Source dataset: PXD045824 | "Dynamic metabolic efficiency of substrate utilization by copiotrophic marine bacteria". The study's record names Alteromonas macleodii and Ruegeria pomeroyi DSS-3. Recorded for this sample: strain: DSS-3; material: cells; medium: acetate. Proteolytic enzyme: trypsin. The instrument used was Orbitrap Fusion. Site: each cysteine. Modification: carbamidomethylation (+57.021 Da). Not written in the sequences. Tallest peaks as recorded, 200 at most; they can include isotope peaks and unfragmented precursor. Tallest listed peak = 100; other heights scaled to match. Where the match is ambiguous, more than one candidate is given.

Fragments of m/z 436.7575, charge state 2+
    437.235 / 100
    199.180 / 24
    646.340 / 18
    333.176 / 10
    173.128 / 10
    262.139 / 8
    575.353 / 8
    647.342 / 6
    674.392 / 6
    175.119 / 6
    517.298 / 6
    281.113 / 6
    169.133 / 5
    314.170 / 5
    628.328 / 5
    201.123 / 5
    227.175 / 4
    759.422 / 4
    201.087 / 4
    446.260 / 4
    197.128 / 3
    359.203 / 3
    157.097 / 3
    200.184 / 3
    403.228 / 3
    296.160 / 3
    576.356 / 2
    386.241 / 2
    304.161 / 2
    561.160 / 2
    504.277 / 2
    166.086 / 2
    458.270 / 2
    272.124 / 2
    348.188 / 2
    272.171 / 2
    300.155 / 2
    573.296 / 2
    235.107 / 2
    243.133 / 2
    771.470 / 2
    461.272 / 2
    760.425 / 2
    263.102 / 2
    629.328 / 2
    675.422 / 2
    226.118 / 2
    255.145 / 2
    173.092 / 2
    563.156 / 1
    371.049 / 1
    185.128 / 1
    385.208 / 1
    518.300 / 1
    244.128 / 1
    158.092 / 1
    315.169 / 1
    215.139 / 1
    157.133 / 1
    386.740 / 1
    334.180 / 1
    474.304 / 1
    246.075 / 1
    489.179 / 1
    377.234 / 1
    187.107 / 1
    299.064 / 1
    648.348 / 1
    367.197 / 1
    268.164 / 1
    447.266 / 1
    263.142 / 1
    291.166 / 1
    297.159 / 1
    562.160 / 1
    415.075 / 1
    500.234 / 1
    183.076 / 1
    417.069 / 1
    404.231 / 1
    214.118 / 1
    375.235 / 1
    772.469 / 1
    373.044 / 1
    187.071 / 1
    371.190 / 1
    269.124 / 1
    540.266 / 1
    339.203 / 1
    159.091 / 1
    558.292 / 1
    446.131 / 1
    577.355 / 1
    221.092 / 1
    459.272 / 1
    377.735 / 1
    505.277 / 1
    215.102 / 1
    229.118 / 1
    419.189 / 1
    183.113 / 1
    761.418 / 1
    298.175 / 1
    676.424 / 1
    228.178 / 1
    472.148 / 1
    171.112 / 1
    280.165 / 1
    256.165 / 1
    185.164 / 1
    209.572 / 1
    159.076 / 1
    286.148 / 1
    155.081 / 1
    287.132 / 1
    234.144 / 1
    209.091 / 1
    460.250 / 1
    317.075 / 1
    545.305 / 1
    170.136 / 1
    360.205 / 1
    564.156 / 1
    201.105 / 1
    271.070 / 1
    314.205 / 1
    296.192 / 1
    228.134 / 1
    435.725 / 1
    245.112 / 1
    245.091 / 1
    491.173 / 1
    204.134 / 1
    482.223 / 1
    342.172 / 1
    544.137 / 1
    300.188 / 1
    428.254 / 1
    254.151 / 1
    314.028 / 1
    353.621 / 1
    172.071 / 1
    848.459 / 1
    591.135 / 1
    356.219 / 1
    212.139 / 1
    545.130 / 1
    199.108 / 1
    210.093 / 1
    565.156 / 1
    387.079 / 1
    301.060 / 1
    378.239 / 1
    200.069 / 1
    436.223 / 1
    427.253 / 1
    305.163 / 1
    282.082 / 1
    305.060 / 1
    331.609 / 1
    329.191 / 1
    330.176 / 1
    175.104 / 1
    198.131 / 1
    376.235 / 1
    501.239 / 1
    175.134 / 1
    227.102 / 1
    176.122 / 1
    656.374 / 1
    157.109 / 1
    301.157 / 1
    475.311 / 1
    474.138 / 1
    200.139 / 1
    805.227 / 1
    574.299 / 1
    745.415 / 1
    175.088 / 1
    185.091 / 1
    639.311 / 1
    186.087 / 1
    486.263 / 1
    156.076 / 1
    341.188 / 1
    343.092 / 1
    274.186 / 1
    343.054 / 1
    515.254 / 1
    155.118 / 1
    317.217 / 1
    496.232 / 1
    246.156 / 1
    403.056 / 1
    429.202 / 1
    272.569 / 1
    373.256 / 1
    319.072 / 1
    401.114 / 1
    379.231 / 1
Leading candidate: LIEALADK (prob. 0.99)
Modified residues: none
Chemical formula: C39H69N9O13
Precursor error: -1.2 ppm
Backbone bonds with an ion: 6 of 7
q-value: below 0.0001
Species: Ruegeria pomeroyi
Peak identities: y2 262.139 | y3 333.176 | y4 446.260 | y5 517.298 | y6 646.340 | y7 759.422 | b2 227.175 | b3 356.219 | b4 427.253 | y2-H2O 244.128 | y2-NH3 245.112 | y3-H2O 315.169 | y4-H2O 428.254 | y6-H2O 628.328 | a2 199.180 | int(ALA) 256.165 | int(IEA-H2O) 296.160 | int(LAD) 300.155 | int(IEA) 314.170 | int(ALAD) 371.190 | int(EALA) 385.208 | a2 iso1 200.184 | b2 iso1 228.178 | y2 iso1 263.142 | int(LAD) iso1 301.157 | y3 iso1 334.180 | y4 iso1 447.266 | y5 iso1 518.300 | y6-H2O iso1 629.328 | y6 iso1 647.342 | y6 iso2 648.348 | y7 iso1 760.425
Further peaks fit a co-eluting peptide: VPVTVLSR, charge 2, m/z 435.77; its peaks: y1 175.119 | b2 197.128 | y3 375.235 | y4 474.304 | y5 575.353 | y7 771.470